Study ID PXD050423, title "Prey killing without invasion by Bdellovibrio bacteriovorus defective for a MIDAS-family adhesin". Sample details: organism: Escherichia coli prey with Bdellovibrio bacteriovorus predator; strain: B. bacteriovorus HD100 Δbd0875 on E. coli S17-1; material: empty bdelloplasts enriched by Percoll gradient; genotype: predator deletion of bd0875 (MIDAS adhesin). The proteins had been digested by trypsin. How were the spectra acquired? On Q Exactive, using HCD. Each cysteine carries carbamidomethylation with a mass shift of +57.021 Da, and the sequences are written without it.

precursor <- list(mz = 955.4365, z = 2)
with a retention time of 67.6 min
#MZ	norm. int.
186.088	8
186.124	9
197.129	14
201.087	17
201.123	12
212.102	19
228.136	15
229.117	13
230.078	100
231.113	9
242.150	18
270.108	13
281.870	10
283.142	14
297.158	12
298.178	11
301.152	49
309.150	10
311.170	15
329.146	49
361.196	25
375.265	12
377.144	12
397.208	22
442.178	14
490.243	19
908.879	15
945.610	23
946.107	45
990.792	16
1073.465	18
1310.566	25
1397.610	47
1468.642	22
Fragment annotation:
internal-LD-CO	201.123
internal-LD	229.117
b3	230.078
a4	301.152
b4	329.146
y2	361.196
y3	490.243
y8-NH3	1073.465
y10	1310.566
y11	1397.610
y12	1468.642
Likeliest peptide: DGGVIASGYNEELDEWR
Probability correct: 90%
Close rivals: none found
PTMs: none | Molecular formula: C82H120N22O31 | Intensity explained: 52% | Cleavages seen: 7 of 16 | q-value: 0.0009 | Stretches of unproven order: D1-G3, G8-D14, W16-R17